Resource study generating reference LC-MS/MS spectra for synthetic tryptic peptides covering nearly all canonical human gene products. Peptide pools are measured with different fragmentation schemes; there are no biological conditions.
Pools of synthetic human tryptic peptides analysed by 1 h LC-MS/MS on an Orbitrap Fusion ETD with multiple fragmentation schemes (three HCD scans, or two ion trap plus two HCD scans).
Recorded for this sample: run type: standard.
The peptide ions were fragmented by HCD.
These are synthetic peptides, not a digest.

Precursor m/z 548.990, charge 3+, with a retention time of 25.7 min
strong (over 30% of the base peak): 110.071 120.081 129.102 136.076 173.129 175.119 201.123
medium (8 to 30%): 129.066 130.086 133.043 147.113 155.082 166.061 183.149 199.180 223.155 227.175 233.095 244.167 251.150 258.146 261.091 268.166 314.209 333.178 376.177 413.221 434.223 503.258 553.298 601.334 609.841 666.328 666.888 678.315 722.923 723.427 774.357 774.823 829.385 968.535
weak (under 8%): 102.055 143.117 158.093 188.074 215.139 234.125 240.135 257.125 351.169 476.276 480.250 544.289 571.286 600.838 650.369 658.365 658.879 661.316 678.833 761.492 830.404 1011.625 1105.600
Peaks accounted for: 147.11: y1, 333.18: y3, 434.22: y4, 571.29: y5, 968.54: y8, 1105.60: y9, 553.30: y9 2+, 609.84: y10 2+, 722.92: y12 2+, 201.12: b2, 314.21: b3, 129.10: y1-H2O, 130.09: y1-NH3, 258.15: y2-H2O, 544.29: y9-H2O 2+, 600.84: y10-H2O 2+, 601.33: y10-NH3 2+, 173.13: a2, 102.06: imm(E), 110.07: imm(H), 723.43: y12 2+ iso1
Ranked matches:
1. SLLILHQRIHTGEK (99%)
Modified residues: none; Chemical formula: C73H125N23O20; Share of listed intensity explained: 48%; Neutral mass: 1643.948 Da